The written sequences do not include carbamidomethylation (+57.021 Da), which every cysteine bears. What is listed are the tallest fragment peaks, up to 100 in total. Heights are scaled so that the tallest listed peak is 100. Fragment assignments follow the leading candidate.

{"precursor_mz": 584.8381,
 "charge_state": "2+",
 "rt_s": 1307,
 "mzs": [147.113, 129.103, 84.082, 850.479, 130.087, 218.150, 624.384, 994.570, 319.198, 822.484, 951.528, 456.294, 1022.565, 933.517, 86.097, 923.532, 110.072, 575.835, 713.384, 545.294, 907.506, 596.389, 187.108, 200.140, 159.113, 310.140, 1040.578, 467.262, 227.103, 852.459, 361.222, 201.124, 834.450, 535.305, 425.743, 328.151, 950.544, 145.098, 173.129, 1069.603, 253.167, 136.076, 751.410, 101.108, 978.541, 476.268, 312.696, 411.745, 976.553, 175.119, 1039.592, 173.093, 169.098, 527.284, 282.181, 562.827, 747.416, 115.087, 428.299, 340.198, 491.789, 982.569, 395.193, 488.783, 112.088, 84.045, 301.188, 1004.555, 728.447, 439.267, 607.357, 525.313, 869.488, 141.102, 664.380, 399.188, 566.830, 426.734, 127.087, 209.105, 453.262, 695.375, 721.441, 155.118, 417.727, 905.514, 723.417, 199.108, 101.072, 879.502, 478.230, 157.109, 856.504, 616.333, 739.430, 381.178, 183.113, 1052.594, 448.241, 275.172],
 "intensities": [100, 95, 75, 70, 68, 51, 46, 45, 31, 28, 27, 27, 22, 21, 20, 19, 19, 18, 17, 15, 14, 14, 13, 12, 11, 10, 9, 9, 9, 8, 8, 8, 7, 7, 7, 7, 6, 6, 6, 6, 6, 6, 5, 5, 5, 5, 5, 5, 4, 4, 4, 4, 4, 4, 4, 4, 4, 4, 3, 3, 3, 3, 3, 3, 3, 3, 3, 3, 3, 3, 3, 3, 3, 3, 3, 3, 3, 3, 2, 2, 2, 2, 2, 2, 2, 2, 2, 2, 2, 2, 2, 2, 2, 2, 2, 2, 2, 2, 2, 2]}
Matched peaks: {"y1": 147.113, "y2": 218.150, "y3": 319.198, "y7++": 340.198, "y10": 1040.578, "b7": 751.410, "b8": 850.479, "b8++": 425.743, "b9": 951.528, "b9++": 476.268, "b10": 1022.565, "y1-H2O": 129.103, "y1-NH3": 130.087, "y2-H2O": 200.140, "y2-NH3": 201.124, "y3-H2O": 301.188, "b9-H2O": 933.517, "b9-H2O++": 467.262, "b10-H2O": 1004.555, "a1": 101.108, "a7": 723.417, "a8": 822.484, "a9": 923.532, "a10": 994.570, "parent-H2O++": 575.835, "immonium K-NH3": 84.082, "immonium Y": 136.076}
Possible peptides:
1. KVYVFGGVTAK, probability 98%
Chemical formula: C56H89N13O14
Error: -3.0 ppm
Cleavages seen: 6 of 10
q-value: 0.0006
Neutral mass: 1167.662 Da
Residues the ladder does not order: V2-V4, F5-G7

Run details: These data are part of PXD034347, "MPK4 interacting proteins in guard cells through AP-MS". Sample: Arabidopsis thaliana. 500 epidermal peels ground in buffer; anti-FLAG bead immunoprecipitation with 3xFLAG peptide elution; SDS-PAGE, in-gel trypsin digestion, ZipTip desalting; nanoLC C18 (180 min gradient) on Q Exactive Plus, DDA top10 HCD. Conditions of this sample: treatment: bait: anti-FLAG immunoprecipitation; extract: anti-FLAG immunoprecipitate. The digesting enzyme was trypsin. For these spectra the fragmentation method was HCD.